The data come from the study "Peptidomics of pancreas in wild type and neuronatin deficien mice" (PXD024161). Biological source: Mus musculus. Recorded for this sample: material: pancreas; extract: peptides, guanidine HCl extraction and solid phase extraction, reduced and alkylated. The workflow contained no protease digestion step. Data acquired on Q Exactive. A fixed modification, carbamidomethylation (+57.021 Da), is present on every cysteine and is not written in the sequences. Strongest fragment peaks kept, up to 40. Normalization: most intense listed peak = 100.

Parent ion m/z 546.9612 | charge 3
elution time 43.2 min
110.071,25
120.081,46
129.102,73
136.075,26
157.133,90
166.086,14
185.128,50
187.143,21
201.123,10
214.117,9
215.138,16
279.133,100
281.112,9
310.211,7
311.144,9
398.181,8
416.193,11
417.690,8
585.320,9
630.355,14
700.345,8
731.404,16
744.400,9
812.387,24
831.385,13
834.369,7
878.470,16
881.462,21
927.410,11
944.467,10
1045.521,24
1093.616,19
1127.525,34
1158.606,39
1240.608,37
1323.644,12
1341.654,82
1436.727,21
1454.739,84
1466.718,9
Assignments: y2+ 279.133, y3+ 416.193, y6+ 744.400, y7+ 881.462, y9+ 1127.525, y10+ 1240.608, y11+ 1341.654, y12+ 1454.739, b2+ 185.128, y3-H2O+ 398.181, y11-H2O+ 1323.644, y12-H2O+ 1436.727, a2+ 157.133, int LT-CO 187.143, int TV 201.123, int LT 215.138, Imm-H 110.071, Imm-Y 136.075
Likeliest peptide: ALLTIMDHTVKHPY 99%
Precursor mass error: +1.1 ppm
Intensity explained: 63%
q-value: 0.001
Source protein: Carboxypeptidase A1 (Cpa1, Q7TPZ8)
Residues: 406-419
Organism: Mus musculus
Measured neutral mass: 1637.862 Da